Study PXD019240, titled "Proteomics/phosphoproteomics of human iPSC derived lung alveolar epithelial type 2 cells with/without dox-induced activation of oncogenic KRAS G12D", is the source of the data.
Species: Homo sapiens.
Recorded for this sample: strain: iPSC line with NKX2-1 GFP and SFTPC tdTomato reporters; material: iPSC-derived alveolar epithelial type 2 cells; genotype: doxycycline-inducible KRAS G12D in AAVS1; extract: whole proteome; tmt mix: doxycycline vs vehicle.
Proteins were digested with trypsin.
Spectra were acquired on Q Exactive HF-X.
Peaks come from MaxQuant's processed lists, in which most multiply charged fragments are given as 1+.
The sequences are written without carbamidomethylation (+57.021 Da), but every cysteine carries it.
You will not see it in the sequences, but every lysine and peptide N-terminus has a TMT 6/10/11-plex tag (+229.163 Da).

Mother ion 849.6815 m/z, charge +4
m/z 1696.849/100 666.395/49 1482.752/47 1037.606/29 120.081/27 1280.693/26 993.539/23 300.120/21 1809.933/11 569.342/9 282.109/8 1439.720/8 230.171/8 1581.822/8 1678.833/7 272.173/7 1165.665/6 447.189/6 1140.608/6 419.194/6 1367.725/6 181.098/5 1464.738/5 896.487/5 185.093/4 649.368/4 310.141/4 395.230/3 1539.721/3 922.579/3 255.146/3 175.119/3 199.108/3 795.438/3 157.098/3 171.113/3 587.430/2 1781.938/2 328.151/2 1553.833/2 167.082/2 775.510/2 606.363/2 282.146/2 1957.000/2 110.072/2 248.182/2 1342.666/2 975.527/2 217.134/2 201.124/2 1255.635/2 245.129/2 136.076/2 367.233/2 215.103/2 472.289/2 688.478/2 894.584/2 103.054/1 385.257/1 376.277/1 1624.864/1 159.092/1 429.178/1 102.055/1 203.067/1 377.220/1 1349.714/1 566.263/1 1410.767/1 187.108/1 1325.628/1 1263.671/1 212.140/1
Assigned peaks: y1+ +R = 175.119, y2+ +P = 272.173, y3+ +L = 385.257, y4+ +S = 472.289, y5+ +P = 569.342, y6+ +P = 666.395, y7+ +E = 795.438, y8+ +T = 896.487, y9+ +P = 993.539, y10+ +F = 1140.608, y11+ +D = 1255.635, y12+ +S = 1342.666, y13+ +P = 1439.720, b1+ +K = 587.430, b2+ +T = 688.478, b3+ +S = 775.510, b4+ +F = 922.579, b5+ +D = 1037.606, b6+ +Q = 1165.665, b7+ +D = 1280.693, b8+ +S = 1367.725, b9+ +D = 1482.752, b10+ +V = 1581.822, b11+ +D = 1696.849, b12+ +I = 1809.933, b13+ +F = 1957.000, y2-NH3+ = 255.146, y6-NH3+ = 649.368, y9-H2O+ = 975.527, b7-NH3+ = 1263.671, b8-H2O+ = 1349.714, b9-H2O+ = 1464.738, b11-H2O+ = 1678.833, a4+ = 894.584, a10+ = 1553.833, a12+ = 1781.938, internal PS-CO = 157.098, internal PS-H2O = 167.082, internal PT-CO = 171.113, internal PT-H2O = 181.098, internal PS = 185.093, internal DV-CO = 187.108, internal PT = 199.108, internal SL = 201.124, internal DS = 203.067, internal DV = 215.103, internal FP-CO = 217.134, internal FP = 245.129, internal PSD-H2O = 282.109, internal PPS = 282.146, internal PSD = 300.120, internal PTE-H2O = 310.141, internal PTE = 328.151, internal PPSL = 395.230, internal FPSD = 447.189, immonium E = 102.055, immonium F = 120.081, tag ion = 230.171
Candidates: {"KTSFDQDSDVDIFPSDFPTEPPSLPR": "almost certain, 99%"}
Mods: only the fixed ones
Calculated mass: 3394.6975 Da
Error: -0.2 ppm
Backbone bonds with an ion: 25 of 25
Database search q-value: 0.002
From protein: DNA topoisomerase 2-beta (TOP2B, Q02880)
Position in protein: 1574-1599
Protein's organism: Homo sapiens